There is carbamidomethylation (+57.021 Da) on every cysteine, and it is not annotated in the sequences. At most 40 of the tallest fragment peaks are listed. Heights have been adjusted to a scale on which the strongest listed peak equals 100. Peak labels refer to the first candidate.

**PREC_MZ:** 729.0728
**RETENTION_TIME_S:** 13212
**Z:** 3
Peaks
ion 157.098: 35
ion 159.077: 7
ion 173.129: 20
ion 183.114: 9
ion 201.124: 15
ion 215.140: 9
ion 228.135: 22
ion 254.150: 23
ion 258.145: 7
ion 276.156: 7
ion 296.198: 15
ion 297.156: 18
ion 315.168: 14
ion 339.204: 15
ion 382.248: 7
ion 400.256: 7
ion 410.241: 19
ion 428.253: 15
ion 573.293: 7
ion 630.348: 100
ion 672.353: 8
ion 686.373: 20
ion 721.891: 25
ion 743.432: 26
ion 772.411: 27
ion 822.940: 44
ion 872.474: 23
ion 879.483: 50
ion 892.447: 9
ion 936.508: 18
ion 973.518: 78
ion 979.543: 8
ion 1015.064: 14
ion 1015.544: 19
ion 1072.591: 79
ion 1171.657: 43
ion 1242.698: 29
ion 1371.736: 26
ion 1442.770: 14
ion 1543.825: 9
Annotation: 276.156 [y2], 630.348 [y5], 872.474 [y7], 973.518 [y8], 1072.591 [y9], 1171.657 [y10], 1242.698 [y11], 1371.736 [y12], 686.373 [y12²⁺], 721.891 [y13²⁺], 1543.825 [y14], 772.411 [y14²⁺], 822.940 [y15²⁺], 879.483 [y16²⁺], 979.543 [y18²⁺], 1015.064 [y19²⁺], 157.098 [b2], 228.135 [b3], 315.168 [b4], 428.253 [b5], 743.432 [b8], 1442.770 [b15], 258.145 [y2-H2O], 297.156 [b4-H2O], 410.241 [b5-H2O], 400.256 [a5], 159.077 [internal-AS], 173.129 [internal-SL-CO], 183.114 [internal-SL-H2O], 201.124 [internal-SL], 215.140 [internal-LT]
Peptide: GVASLLTTAEAVVTEIPKEEK
Estimated confidence: very strong, 99%
Modified residues: none; Formula: C96H165N23O34; Precursor mass error: +3.5 ppm; Intensity explained: 87%; Bond coverage: 16 of 20; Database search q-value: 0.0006; Protein match: 60 kDa heat shock protein, mitochondrial (Hspd1, P63038); Location: 534-554; Species: Mus musculus; Precursor neutral mass: 2184.197 Da; Residues the ladder does not order: G1-V2, P17-E19, E20-K21

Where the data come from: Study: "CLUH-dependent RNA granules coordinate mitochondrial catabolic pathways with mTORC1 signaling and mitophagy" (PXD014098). Species sampled: Mus musculus. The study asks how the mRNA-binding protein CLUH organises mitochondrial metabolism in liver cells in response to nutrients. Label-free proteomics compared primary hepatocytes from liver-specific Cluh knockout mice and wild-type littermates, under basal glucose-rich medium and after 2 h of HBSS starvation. Conditions of this sample: material: primary hepatocytes; genotype: liver-specific Cluh knockout. The digesting enzyme was trypsin. Fragmentation by HCD; spectra measured on Q Exactive.